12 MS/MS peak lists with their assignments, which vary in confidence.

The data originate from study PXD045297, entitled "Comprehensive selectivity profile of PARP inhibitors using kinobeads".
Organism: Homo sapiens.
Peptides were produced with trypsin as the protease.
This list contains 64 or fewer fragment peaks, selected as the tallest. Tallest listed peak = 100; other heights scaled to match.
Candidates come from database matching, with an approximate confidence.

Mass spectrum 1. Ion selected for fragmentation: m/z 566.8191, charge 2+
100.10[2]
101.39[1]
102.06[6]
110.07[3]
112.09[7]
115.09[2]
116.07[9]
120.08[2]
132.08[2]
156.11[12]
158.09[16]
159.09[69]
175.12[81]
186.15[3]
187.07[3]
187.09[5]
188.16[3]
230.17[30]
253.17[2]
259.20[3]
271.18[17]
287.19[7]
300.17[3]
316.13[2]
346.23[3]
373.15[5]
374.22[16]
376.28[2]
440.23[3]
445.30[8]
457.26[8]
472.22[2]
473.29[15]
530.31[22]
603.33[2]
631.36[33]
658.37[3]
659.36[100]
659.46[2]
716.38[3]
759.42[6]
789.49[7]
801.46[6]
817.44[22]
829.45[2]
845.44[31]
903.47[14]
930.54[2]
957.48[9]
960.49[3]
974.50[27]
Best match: (tmt)-GSVGEWLR (almost certain)
Ion assignments:
  102.06 imm. E
  112.09 imm. R-NH3
  158.09 y1-NH3
  159.09 imm. W
  175.12 y1
  187.07 int GE
  230.17 cleaved tag
  259.20 a1
  271.18 y2-NH3
  287.19 b1
  300.17 int WL
  316.13 int EW
  346.23 a2
  374.22 b2
  445.30 a3
  457.26 y3-NH3
  473.29 b3
  530.31 b4
  603.33 y4
  631.36 a5
  659.36 b5
  759.42 y6
  817.44 a6
  845.44 b6

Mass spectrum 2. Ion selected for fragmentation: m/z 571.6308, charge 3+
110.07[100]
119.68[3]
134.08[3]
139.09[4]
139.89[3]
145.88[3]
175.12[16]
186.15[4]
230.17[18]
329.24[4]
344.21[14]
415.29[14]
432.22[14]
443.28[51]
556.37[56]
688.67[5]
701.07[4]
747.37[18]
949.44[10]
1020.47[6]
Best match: (tmt)-NVIHASDSVEGAQ(deam)R (highly likely)
Ion assignments:
  110.07 imm. H
  175.12 y1
  230.17 cleaved tag
  344.21 b1
  415.29 a2
  432.22 y4
  443.28 b2
  556.37 b3
  747.37 y7
  949.44 y9
  1020.47 y10

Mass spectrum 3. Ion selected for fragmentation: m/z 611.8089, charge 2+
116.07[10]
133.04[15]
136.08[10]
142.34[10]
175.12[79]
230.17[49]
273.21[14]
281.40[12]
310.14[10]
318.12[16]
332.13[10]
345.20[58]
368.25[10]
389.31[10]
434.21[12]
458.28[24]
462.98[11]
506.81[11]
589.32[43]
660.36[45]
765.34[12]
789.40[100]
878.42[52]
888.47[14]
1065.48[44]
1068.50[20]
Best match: (tmt)-DIMAEVC(cam)R (almost certain)
Ion assignments:
  133.04 imm. C(cam)
  175.12 y1
  230.17 cleaved tag
  318.12 y2-NH3
  332.13 int MAE
  345.20 b1
  434.21 y3
  458.28 b2
  589.32 b3
  660.36 b4
  765.34 y6
  789.40 b5
  878.42 y7
  888.47 b6

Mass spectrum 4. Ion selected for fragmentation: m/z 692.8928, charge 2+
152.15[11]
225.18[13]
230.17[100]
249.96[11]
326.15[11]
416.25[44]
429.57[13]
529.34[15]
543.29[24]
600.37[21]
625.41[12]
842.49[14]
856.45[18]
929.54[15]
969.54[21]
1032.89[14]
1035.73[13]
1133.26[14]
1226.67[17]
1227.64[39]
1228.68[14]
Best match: (tmt)-WIAIESLAD(-h2o)R (more likely than not)
Ion assignments:
  230.17 cleaved tag
  326.15 y3-NH3
  416.25 b1
  529.34 b2
  543.29 y5
  600.37 b3
  842.49 b5
  856.45 y8
  929.54 b6
  969.54 y9

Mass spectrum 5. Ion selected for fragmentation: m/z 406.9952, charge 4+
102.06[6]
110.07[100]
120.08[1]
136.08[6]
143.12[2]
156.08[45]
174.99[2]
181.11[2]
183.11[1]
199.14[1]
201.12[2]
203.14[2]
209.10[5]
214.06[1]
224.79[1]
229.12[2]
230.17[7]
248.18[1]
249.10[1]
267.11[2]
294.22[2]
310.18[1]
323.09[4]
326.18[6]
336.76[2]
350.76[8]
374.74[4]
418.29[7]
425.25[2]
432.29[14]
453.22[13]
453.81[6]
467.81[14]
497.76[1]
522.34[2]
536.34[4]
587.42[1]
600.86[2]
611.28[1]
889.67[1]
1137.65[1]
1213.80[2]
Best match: (tmt)-K(tmt)LYAHEVVAH (almost certain)
Ion assignments:
  102.06 imm. E
  110.07 imm. H
  136.08 imm. Y
  156.08 y1
  199.14 int VV
  201.12 int EV-CO
  209.10 y2-H2O
  229.12 int EV
  230.17 cleaved tag
  249.10 int HE-H2O
  267.11 int HE
  294.22 b1++
  326.18 y3
  350.76 b2++
  425.25 y4
  432.29 b3++
  467.81 b4++
  536.34 b5++
  587.42 b1
  600.86 b6++

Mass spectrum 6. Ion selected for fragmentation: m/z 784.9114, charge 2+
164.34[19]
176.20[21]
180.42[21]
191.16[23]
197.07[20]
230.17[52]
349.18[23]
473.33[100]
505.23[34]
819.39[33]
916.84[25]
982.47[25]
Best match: (tmt)-DC(cam)LSNYNPK(tmt) (more likely than not)
Ion assignments:
  230.17 cleaved tag
  473.33 y2
  505.23 b2
  819.39 b5

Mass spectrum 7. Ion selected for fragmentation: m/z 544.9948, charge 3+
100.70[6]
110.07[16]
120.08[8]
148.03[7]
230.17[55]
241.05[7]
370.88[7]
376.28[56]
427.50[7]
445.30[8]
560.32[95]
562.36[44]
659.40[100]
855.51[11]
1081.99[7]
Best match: K(tmt)SDVLTTPWK(tmt) (about even); alternatively (tmt)-KSDVLTTPWK(tmt) (less likely)
The doubt is over which residue is modified.
Ion assignments under the best match:
  230.17 cleaved tag
  376.28 y1
  445.30 b2
  560.32 b3
  562.36 y2
  659.40 b4
  855.51 b6-H2O

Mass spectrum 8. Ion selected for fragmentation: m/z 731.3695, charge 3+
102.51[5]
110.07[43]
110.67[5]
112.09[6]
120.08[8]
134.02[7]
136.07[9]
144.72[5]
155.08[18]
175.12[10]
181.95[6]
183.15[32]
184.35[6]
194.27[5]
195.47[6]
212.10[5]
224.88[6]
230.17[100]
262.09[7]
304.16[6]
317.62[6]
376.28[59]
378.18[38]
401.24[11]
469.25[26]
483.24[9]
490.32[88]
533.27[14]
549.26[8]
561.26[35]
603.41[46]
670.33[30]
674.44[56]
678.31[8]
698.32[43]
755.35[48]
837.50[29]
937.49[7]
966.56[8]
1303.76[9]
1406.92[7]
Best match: (tmt)-NGC(cam)HGPIC(cam)TEYAINK(tmt) (almost certain)
Ion assignments:
  110.07 imm. H
  136.07 imm. Y
  155.08 int GP
  230.17 cleaved tag
  262.09 int C(cam)T
  376.28 y1
  378.18 b5++
  401.24 b2
  483.24 b7++
  490.32 y2
  533.27 a3
  561.26 b3
  603.41 y3
  670.33 a4
  674.44 y4
  678.31 b10++
  698.32 b4
  755.35 b5
  837.50 y5
  966.56 y6

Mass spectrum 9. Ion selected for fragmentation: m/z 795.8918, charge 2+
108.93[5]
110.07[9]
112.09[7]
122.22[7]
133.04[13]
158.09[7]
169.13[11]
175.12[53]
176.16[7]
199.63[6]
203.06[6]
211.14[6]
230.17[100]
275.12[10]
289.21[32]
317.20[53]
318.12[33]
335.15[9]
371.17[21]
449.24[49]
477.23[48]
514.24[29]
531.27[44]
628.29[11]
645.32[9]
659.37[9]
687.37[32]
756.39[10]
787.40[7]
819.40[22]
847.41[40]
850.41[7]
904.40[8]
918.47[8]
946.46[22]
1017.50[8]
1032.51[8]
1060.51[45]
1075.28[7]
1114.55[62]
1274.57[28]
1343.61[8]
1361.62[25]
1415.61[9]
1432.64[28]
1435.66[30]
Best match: (tmt)-SC(cam)PLC(cam)VNPVC(cam)R (almost certain)
Ion assignments:
  112.09 imm. R-NH3
  133.04 imm. C(cam)
  158.09 y1-NH3
  175.12 y1
  211.14 int PL
  230.17 cleaved tag
  289.21 a1
  317.20 b1
  318.12 y2-NH3
  335.15 y2
  371.17 int C(cam)PL
  449.24 a2
  477.23 b2
  514.24 y4-NH3
  531.27 y4
  628.29 y5-NH3
  645.32 y5
  659.37 a4
  687.37 b4
  819.40 a5
  847.41 b5
  904.40 y7
  918.47 a6
  946.46 b6
  1017.50 y8
  1032.51 a7
  1060.51 b7
  1114.55 y9
  1274.57 y10

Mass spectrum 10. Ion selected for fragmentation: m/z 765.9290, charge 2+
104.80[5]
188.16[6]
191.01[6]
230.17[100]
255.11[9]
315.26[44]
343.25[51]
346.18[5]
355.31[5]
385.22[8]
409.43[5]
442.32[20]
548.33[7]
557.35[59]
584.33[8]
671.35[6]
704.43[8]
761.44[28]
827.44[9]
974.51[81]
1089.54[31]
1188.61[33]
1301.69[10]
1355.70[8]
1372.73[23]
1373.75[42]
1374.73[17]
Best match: (tmt)-LVDFGVSAQLD(-h2o)R (more likely than not)
Ion assignments:
  230.17 cleaved tag
  255.11 y2-NH3
  315.26 a1
  343.25 b1
  385.22 y3
  442.32 b2
  557.35 b3
  671.35 y6
  704.43 b4
  761.44 b5
  827.44 y8
  974.51 y9
  1089.54 y10
  1188.61 y11

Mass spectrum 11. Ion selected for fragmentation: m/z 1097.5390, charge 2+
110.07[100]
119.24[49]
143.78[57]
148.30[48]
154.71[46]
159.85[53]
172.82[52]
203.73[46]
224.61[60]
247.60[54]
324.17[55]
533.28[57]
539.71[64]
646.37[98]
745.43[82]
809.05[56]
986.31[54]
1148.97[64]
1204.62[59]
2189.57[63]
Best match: (tmt)-SSELVSWADGGQHSSIHPA (highly likely)
Ion assignments:
  110.07 imm. H
  324.17 y3
  533.28 b3
  646.37 b4
  745.43 b5
  1204.62 b9

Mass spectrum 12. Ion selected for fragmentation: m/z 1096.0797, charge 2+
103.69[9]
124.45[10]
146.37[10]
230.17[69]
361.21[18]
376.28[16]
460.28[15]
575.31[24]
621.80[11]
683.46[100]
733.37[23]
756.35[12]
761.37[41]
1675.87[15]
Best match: (tmt)-MVDGEPPYFNEPPLK(tmt) (highly likely)
Ion assignments:
  230.17 cleaved tag
  361.21 b1
  376.28 y1
  460.28 b2
  575.31 b3
  733.37 a5
  761.37 b5